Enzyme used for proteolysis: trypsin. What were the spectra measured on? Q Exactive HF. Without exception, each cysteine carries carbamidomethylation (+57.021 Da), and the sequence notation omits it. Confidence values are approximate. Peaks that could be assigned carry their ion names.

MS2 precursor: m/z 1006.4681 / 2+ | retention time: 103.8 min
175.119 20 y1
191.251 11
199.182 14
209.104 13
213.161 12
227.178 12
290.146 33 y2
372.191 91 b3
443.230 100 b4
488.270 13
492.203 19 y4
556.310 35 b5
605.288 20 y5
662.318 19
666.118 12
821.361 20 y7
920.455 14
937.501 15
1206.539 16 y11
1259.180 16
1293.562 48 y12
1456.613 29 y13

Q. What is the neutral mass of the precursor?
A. 2010.922 Da, which is the difference m/z − 1.00728 multiplied by 2.

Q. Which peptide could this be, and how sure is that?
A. [Gln->pyro-Glu]-QLFALYSGNDVTDISDDR
Confidence: 99%